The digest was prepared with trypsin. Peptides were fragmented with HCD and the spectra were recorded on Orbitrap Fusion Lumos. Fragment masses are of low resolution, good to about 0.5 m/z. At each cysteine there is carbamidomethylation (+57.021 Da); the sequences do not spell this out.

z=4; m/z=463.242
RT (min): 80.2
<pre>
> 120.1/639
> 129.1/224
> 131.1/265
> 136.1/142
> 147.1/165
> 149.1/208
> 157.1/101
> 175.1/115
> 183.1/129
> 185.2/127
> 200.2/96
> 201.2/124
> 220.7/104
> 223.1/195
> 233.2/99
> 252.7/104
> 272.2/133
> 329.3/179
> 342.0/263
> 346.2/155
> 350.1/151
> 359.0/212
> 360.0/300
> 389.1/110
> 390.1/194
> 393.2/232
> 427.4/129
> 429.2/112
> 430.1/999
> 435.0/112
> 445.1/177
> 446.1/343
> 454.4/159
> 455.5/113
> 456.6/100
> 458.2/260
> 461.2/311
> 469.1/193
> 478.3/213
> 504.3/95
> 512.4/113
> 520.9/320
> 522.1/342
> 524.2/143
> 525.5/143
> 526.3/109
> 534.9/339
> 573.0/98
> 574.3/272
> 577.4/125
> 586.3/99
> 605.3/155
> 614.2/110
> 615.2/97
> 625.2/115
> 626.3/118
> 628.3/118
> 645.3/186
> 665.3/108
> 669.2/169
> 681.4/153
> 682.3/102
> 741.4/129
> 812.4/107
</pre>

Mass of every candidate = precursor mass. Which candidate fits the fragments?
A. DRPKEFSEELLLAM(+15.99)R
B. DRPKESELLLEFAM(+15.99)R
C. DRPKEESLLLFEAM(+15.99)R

Select C (DRPKEESLLLFEAM(+15.99)R). Matched b and y ions by option: 7 for A, 10 for B and 13 for C.

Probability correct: 0.99
Explained peaks:
* 120.1 = imm F
* 157.1 = y1-H2O
* 175.1 = y1
* 185.2 = b3(2+)
* 272.2 = b2
* 393.2 = y3
* 478.3 = b8(2+)
* 522.1 = y4
* 534.9 = b9(2+)
* 626.3 = b5
* 669.2 = y5
* 741.4 = y12(2+)